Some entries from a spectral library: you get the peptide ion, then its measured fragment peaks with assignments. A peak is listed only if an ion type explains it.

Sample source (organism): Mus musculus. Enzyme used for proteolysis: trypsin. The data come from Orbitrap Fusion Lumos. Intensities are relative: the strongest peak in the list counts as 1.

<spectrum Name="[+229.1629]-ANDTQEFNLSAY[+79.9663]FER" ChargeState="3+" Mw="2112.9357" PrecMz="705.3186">
<peak_list>
<peak mz="101.0708" intensity="0.07" ion="Imm-Q"/>
<peak mz="102.0548" intensity="0.12" ion="Imm-E"/>
<peak mz="120.0806" intensity="0.68" ion="Imm-F"/>
<peak mz="175.1187" intensity="0.27" ion="y1"/>
<peak mz="216.0418" intensity="0.10" ion="Imm-Y(ph)"/>
<peak mz="230.1699" intensity="0.31" ion="whole tag"/>
<peak mz="258.1079" intensity="0.07" ion="QE internal"/>
<peak mz="262.1183" intensity="0.15" ion="FN internal"/>
<peak mz="301.2070" intensity="0.16" ion="b1"/>
<peak mz="402.1058" intensity="0.12" ion="SAY[+79.9663] internal"/>
<peak mz="415.2497" intensity="0.14" ion="b2"/>
<peak mz="451.2296" intensity="0.09" ion="y3"/>
<peak mz="530.2766" intensity="0.63" ion="b3"/>
<peak mz="613.3134" intensity="0.20" ion="b4-H2O"/>
<peak mz="631.3242" intensity="0.45" ion="b4"/>
<peak mz="694.2587" intensity="0.23" ion="y4"/>
<peak mz="731.3883" intensity="0.11" ion="a5"/>
<peak mz="759.3828" intensity="0.53" ion="b5"/>
<peak mz="765.2959" intensity="0.45" ion="y5"/>
<peak mz="834.3172" intensity="0.08" ion="y6-H2O"/>
<peak mz="852.3273" intensity="1.00" ion="y6"/>
<peak mz="860.4299" intensity="0.15" ion="a6"/>
<peak mz="871.3996" intensity="0.08" ion="b6-NH3"/>
<peak mz="888.4246" intensity="0.82" ion="b6"/>
<peak mz="965.4113" intensity="0.26" ion="y7"/>
<peak mz="1035.4927" intensity="0.10" ion="b7"/>
<peak mz="1036.4962" intensity="0.11" ion="b7 iso1"/>
<peak mz="1062.4287" intensity="0.10" ion="y8-NH3"/>
<peak mz="1079.4535" intensity="0.17" ion="y8"/>
<peak mz="1149.5345" intensity="0.15" ion="b8"/>
</peak_list>
</spectrum>
Confidence: secure